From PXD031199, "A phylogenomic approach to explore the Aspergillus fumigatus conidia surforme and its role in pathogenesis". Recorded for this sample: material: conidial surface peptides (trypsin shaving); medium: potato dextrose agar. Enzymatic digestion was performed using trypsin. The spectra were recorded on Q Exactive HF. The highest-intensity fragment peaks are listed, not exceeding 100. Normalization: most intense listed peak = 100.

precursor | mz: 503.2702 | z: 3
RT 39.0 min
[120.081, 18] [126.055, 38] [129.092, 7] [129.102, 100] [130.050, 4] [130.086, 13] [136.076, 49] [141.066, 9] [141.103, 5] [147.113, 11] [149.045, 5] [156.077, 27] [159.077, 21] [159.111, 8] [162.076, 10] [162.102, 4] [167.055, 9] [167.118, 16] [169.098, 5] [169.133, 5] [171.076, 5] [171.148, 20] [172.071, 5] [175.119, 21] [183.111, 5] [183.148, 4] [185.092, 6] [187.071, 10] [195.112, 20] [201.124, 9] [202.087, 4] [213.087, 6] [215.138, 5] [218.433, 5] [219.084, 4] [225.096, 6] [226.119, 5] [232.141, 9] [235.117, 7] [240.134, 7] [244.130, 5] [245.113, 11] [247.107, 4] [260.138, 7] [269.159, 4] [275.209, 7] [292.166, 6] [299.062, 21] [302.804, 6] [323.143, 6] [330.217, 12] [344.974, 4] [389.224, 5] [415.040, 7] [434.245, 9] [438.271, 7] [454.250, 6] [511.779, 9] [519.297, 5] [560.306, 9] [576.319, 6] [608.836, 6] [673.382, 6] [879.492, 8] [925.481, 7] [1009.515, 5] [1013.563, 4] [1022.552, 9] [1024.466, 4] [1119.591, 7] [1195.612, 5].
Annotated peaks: -
Call: no reliable match